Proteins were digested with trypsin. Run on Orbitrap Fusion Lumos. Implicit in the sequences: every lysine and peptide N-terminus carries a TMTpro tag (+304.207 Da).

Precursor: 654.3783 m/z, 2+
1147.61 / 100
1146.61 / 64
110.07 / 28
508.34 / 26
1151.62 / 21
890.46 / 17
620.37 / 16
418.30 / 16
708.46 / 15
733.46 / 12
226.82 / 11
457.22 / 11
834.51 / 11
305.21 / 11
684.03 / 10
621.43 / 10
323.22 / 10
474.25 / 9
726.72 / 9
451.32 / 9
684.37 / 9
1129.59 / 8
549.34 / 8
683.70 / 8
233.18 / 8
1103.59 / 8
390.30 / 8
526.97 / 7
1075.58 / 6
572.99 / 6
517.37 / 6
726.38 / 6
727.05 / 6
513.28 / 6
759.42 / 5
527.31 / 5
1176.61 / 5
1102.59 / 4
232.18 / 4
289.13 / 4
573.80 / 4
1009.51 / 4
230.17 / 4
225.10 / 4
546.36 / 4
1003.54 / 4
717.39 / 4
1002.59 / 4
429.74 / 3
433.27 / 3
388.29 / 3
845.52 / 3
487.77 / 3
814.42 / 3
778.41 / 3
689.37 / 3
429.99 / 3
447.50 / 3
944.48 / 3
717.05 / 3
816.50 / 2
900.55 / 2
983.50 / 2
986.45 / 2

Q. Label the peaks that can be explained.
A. 474.25 = y4 | 759.42 = y7 +AIT | 890.46 = y8 +M | 418.30 = b1 +L | 549.34 = b2 +M | 620.37 = b3 +A | 733.46 = b4 +I | 834.51 = b5 +T | 1002.59 = b7 +PA | 289.13 = y2-NH3 | 457.22 = y4-NH3 | 816.50 = b5-H2O | 390.30 = a1 | 305.21 = cleaved tag

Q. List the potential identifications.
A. LMAITPAMR
Estimated confidence: confident
Next best: none found

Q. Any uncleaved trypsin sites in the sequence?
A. No missed cleavages.